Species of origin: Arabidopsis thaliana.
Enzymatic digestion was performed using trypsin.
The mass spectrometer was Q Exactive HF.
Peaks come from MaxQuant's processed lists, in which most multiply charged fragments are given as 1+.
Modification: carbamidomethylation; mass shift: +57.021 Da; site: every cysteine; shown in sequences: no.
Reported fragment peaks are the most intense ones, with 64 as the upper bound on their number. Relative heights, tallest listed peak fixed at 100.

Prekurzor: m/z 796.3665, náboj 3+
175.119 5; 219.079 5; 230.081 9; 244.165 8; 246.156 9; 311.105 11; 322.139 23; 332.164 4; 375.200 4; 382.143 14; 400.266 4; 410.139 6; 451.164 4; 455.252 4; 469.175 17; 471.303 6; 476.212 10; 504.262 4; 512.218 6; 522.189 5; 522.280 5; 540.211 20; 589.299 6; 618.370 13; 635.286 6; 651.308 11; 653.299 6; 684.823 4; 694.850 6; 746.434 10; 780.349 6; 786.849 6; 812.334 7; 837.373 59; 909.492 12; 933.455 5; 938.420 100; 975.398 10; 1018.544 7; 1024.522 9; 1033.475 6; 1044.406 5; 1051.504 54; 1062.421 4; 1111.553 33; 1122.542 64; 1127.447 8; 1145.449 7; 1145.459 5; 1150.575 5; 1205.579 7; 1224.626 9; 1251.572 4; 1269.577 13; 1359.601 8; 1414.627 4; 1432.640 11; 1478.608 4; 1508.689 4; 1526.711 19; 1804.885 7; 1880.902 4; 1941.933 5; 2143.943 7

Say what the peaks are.
244.165 y2
322.139 internal AYS
400.266 y3
455.252 y7 2+
471.303 y4
618.370 y5
746.434 y6
812.334 b8
909.492 y7
975.398 b9
1024.522 y8
1044.406 b10-H2O
1062.421 b10
1111.553 y9
1145.459 b11-H2O
1224.626 y10
1478.608 b14
1804.885 y16
1941.933 y17
2143.943 b19

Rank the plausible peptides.
WGDSHSAAYSTLSDYQFARPK, probability 0.99

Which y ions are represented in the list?
y2, y3, y4, y5, y6, y7, y8, y9, y10, y16 and y17.

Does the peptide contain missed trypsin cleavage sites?
No.

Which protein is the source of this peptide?
Methylenetetrahydrofolate reductase (NADH) 1 (MTHFR1, Q9SE60), residues 354 to 374; it is shared, with other genes numbering 1.

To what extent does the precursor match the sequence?
The mass error is -8.4 ppm, as the calculated m/z is 796.3732.